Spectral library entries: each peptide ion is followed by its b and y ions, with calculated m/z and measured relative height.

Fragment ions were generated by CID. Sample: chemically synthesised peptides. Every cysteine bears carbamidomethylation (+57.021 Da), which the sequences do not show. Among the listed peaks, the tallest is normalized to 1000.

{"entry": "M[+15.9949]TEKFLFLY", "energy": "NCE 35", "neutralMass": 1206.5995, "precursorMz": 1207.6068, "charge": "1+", "peaks": [[378.133,30,"b3"],[442.234,20,"y3"],[506.228,40,"b4"],[555.318,10,"y4"],[653.296,140,"b5"],[702.386,200,"y5"],[766.380,320,"b6"],[830.481,100,"y6"],[913.449,520,"b7"],[959.524,40,"y7"],[1026.533,1000,"b8"]]}

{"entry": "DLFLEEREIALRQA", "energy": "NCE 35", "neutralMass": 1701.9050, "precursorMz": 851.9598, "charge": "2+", "peaks": [[374.215,40,"y3"],[376.187,40,"b3"],[452.232,10,"b7++"],[478.785,220,"y8++"],[487.299,50,"y4"],[489.271,10,"b4"],[543.307,280,"y9++"],[558.336,100,"y5"],[607.828,10,"y10++"],[608.814,20,"b10++"],[618.313,10,"b5"],[664.370,50,"y11++"],[665.356,20,"b11++"],[671.420,160,"y6"],[737.904,80,"y12++"],[743.407,230,"b12++"],[747.356,30,"b6"],[794.446,1000,"y13++"],[800.462,120,"y7"],[807.436,250,"b13++"],[903.457,50,"b7"],[956.564,30,"y8"],[1032.500,120,"b8"],[1085.606,20,"y9"],[1145.584,90,"b9"],[1214.649,30,"y10"],[1216.621,110,"b10"],[1329.705,100,"b11"]]}

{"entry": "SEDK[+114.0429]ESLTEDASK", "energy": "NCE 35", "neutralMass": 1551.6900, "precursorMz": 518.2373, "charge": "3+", "peaks": [[217.082,180,"b2"],[234.145,20,"y2"],[275.129,60,"y5++"],[305.182,60,"y3"],[325.653,130,"y6++"],[332.109,40,"b3"],[352.148,60,"b5++"],[382.195,110,"y7++"],[395.664,90,"b6++"],[420.209,180,"y4"],[425.711,100,"y8++"],[452.206,350,"b7++"],[490.233,90,"y9++"],[502.730,100,"b8++"],[549.251,330,"y5"],[567.251,50,"b9++"],[574.247,60,"b4"],[611.302,70,"y10++"],[624.765,10,"b10++"],[650.299,1000,"y6"],[660.284,290,"b11++"],[668.815,550,"y11++"],[703.289,180,"b5"],[733.336,10,"y12++"],[763.383,70,"y7"],[790.321,100,"b6"],[850.415,40,"y8"],[903.405,70,"b7"]]}

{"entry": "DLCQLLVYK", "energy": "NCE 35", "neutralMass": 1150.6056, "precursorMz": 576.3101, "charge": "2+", "peaks": [[229.118,130,"b2"],[310.176,560,"y2"],[389.149,190,"b3"],[409.245,580,"y3"],[462.255,1000,"y7++"],[517.208,80,"b4"],[518.797,40,"y8++"],[522.329,330,"y4"],[630.292,240,"b5"],[635.413,170,"y5"],[743.376,480,"b6"],[763.471,350,"y6"],[842.444,550,"b7"],[923.502,600,"y7"],[1005.507,230,"b8"]]}

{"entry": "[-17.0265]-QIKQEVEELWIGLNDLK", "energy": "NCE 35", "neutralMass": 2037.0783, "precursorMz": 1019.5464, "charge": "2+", "peaks": [[353.218,10,"b3"],[479.771,20,"y8++"],[481.277,10,"b4"],[484.240,40,"b8++"],[536.313,30,"y9++"],[540.782,30,"b9++"],[600.835,30,"y10++"],[610.320,10,"b5"],[665.356,50,"y11++"],[709.388,170,"b6"],[772.456,770,"y7"],[775.417,170,"b13++"],[779.412,20,"y13++"],[832.438,10,"b14++"],[838.430,120,"b7"],[889.952,20,"b15++"],[946.494,20,"b16++"],[958.536,1000,"y8"],[964.030,30,"y16++"],[967.473,80,"b8"],[1071.620,510,"y9"],[1080.557,270,"b9"],[1200.662,400,"y10"],[1266.636,170,"b10"],[1329.705,560,"y11"],[1379.721,240,"b11"],[1428.773,230,"y12"],[1436.742,40,"b12"],[1549.826,30,"b13"],[1557.816,120,"y13"],[1663.869,10,"b14"],[1685.875,40,"y14"],[1778.896,100,"b15"]]}